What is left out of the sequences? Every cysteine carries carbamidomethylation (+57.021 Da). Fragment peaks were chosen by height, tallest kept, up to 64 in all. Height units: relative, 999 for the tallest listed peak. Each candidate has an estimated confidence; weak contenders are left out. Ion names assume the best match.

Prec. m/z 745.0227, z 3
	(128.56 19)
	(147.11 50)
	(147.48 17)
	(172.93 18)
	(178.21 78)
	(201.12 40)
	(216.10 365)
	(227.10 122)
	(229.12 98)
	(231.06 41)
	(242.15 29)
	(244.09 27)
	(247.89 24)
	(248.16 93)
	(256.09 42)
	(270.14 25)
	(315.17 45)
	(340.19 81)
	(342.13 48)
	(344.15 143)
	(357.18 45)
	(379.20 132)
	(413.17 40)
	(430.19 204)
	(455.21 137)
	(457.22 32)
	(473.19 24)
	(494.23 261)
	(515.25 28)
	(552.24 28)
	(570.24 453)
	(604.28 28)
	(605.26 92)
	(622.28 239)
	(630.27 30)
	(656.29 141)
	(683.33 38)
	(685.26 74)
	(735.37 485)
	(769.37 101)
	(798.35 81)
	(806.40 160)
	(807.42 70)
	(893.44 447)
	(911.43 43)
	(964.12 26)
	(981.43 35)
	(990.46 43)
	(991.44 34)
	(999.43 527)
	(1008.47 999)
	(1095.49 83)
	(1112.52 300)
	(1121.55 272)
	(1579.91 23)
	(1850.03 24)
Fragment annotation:
- 147.11: y1+
- 248.16: y2+
- 379.20: y3+
- 494.23: y4+
- 622.28: y5+
- 735.37: y6+
- 806.40: y7+
- 893.44: y8+
- 1008.47: y9+
- 1121.55: y10+
- 216.10: b2+
- 315.17: b3+
- 430.19: b4+
- 656.29: b6+
- 769.37: b7+
- 999.43: b9+
- 1112.52: b10+
- 604.28: y5-H2O+
- 605.26: y5-NH3+
- 990.46: y9-H2O+
- 991.44: y9-NH3+
- 413.17: b4-NH3+
- 981.43: b9-H2O+
- 1095.49: b10-NH3+
- 201.12: internal LD-CO
- 227.10: internal PE
- 229.12: internal LD
- 231.06: internal DD
- 242.15: internal LQ
- 244.09: internal QD
- 340.19: internal PEL
- 342.13: internal DPE
- 344.15: internal LDD
- 357.18: internal LQD
- 455.21: internal DPEL
- 473.19: internal ELDD
- 570.24: internal PELDD
- 683.33: internal PELDDL
Putative peptide: TNVDPELDDLLDSALQDMTK 99%
Mods: none; Chemical formula: C93H153N23O38S; Precursor mass error: -0.2 ppm; Explained intensity: 91%; Backbone bonds with an ion: 16 of 19; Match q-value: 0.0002

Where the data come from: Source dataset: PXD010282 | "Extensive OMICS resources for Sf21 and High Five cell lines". Species listed for the study: Spodoptera frugiperda and Trichoplusia ni. Sample details: strain: High Five; material: cells; extract: tryptic peptides, high pH reversed-phase prefractionated; method: MaxQuant Andromeda peak list, HCD FTMS. Digestion of the proteins employed trypsin. Processing: isotope clusters collapsed and converted to charge 1; other peaks left as measured.